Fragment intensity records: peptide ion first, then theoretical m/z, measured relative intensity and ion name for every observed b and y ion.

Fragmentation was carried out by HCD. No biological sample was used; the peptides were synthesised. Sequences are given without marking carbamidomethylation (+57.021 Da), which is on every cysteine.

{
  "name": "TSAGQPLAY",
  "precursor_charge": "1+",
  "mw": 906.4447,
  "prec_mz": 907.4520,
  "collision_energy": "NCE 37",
  "msms": {"182.08": [692, "y1"],"189.09": [553, "b2"],"253.12": [891, "y2"],"260.12": [430, "b3"],"317.15": [476, "b4"],"366.20": [215, "y3"],"445.20": [261, "b5"],"463.26": [999, "y4"],"542.26": [123, "b6"],"655.34": [46, "b7"]}
}

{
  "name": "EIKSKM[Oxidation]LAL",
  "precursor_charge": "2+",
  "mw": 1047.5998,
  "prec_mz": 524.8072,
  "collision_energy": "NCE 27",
  "msms": {"132.10": [297, "y1"],"203.14": [513, "y2"],"243.13": [297, "b2"],"316.22": [54, "y3"],"371.23": [54, "b3"],"403.74": [999, "y7 2+"],"423.74": [54, "b7 2+"],"458.26": [54, "b4"],"459.26": [540, "b8 2+"],"460.29": [567, "y8 2+"],"463.26": [81, "y4"],"586.36": [108, "b5"],"591.35": [135, "y5"],"678.39": [675, "y6"],"733.39": [81, "b6"],"806.48": [972, "y7"],"846.48": [162, "b7"],"917.51": [108, "b8"]}
}

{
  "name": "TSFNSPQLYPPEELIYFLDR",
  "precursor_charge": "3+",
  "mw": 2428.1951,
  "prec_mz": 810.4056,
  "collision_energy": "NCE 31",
  "msms": {"175.12": [160, "y1"],"189.09": [30, "b2"],"290.15": [30, "y2"],"403.23": [60, "y3"],"550.30": [180, "y4"],"634.28": [20, "b6"],"647.84": [110, "y10 2+"],"696.36": [999, "y11 2+"],"713.36": [539, "y5"],"762.34": [50, "b7"],"826.45": [280, "y6"],"875.43": [40, "b8"],"939.53": [100, "y7"],"1038.49": [80, "b9"],"1068.57": [120, "y8"],"1197.61": [70, "y9"],"1294.67": [280, "y10"],"1391.72": [170, "y11"]}
}